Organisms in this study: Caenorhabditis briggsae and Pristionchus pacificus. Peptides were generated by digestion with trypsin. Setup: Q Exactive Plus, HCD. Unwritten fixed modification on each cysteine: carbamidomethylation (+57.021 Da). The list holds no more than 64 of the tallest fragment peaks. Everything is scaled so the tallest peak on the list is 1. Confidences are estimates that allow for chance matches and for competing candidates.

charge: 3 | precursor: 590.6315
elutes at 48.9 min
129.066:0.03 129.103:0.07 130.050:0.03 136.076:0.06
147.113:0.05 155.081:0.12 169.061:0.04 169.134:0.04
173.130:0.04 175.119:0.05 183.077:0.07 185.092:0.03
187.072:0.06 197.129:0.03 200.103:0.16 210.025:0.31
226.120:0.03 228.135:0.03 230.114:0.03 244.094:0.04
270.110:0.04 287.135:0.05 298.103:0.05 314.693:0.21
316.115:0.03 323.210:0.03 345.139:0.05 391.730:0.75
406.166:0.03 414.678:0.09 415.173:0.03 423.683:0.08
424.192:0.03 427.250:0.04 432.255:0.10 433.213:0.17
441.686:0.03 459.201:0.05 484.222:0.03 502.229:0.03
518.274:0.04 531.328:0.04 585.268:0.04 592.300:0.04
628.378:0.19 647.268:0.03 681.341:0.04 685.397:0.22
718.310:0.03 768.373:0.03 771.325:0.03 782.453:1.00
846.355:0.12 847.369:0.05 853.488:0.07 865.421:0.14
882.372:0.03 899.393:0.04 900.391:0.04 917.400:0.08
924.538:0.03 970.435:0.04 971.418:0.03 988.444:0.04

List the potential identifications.
- AQSSQTQDAAPGPVSGLR: 0.99

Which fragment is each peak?
int PG 155.081, int PV-CO 169.134, y1 175.119, b2-NH3 183.077, int DA 187.072, int PV 197.129, b2 200.103, int APG 226.120, int QT 230.114, int QD 244.094, b3-NH3 270.110, b3 287.135, y6++ 314.693, int TQD 345.139, y8++ 391.730, y9++ 427.250, y4 432.255, b5-H2O 484.222, b5 502.229, y5 531.328, b6-H2O 585.268, y6 628.378, y7 685.397, y8 782.453, b8 846.355, y9 853.488, b9-H2O 899.393, b9-H2O iso1 900.391, b9 917.400, y10 924.538, b10-H2O 970.435, b10-NH3 971.418, b10 988.444